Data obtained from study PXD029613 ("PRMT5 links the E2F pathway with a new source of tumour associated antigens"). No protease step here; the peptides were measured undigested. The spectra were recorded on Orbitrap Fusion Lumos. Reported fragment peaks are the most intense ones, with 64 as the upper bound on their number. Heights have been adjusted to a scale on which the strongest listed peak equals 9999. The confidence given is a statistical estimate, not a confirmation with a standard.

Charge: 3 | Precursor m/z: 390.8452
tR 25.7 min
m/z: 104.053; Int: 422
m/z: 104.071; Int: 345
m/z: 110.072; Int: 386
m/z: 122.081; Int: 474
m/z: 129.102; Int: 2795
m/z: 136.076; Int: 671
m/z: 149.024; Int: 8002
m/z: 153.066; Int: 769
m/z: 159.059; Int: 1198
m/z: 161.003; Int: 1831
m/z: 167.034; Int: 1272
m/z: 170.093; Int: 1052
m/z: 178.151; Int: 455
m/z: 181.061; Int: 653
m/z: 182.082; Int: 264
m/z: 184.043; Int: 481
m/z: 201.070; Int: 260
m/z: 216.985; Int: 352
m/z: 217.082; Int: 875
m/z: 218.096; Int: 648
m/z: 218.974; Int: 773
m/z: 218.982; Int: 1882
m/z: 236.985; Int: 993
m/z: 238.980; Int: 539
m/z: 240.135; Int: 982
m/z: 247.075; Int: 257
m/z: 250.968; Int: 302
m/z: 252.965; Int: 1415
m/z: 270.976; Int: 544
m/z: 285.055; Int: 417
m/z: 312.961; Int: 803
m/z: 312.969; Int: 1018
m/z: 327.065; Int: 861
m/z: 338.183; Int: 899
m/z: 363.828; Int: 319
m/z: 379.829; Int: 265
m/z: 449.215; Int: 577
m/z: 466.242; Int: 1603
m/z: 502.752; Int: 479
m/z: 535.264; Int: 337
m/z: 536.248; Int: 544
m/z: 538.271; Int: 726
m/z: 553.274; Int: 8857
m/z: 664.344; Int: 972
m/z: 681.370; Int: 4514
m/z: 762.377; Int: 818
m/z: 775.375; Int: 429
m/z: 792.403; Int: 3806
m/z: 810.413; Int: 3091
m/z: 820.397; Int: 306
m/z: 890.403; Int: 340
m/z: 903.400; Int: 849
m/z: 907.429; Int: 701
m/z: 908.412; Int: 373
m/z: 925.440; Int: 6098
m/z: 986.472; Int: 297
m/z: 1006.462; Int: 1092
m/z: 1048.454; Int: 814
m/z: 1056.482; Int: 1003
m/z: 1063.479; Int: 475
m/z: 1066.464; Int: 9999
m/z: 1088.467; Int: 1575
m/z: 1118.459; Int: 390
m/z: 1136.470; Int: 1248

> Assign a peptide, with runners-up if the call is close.
1) NMDEKSQRY (high, 99%)

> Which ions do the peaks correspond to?
182.082: y1
338.183: y2
466.242: y3
553.274: y4
681.370: y5
810.413: y6
925.440: y7
1056.482: y8
449.215: y3-NH3
535.264: y4-H2O
536.248: y4-NH3
664.344: y5-NH3
792.403: y6-H2O
907.429: y7-H2O
908.412: y7-NH3
218.096: a2
247.075: int MD
104.053: imm(M)
136.076: imm(Y)